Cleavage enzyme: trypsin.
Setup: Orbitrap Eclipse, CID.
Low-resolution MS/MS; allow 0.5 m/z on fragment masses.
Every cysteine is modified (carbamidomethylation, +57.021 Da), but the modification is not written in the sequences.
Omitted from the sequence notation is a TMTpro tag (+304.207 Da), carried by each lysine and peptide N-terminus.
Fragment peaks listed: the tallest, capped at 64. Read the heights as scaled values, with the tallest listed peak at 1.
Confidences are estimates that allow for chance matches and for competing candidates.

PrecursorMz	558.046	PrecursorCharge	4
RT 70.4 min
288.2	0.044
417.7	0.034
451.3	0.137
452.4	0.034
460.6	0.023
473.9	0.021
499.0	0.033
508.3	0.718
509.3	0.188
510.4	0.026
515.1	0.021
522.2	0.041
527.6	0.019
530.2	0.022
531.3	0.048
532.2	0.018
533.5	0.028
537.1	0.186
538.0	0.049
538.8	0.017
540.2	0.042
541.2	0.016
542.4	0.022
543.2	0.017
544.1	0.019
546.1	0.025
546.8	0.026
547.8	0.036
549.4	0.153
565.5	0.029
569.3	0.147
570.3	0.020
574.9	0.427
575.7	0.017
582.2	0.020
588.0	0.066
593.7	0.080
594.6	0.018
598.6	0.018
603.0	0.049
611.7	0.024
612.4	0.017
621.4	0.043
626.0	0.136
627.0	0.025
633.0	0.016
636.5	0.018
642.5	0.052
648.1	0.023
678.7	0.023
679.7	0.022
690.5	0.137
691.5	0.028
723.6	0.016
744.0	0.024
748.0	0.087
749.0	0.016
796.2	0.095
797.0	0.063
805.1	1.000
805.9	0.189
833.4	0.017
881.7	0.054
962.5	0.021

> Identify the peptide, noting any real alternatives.
FSFHTNVLEDNIGYLR
ID confidence: 99%

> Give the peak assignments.
- y2, 288.2
- y3, 451.3
- y4, 508.3
- y5, 621.4
- y9 2+, 546.8
- y15 3+, 593.7
- b7 2+, 569.3
- b8 2+, 626.0
- b9 2+, 690.5
- b10 2+, 748.0
- b11 2+, 805.1
- b11-H2O 2+, 796.2
- y4 isotope, 509.3

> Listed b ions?
b7, b8, b9, b10 and b11.

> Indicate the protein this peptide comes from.
Retinol-binding protein 3 (RBP3, P10745), residues 1031 to 1046.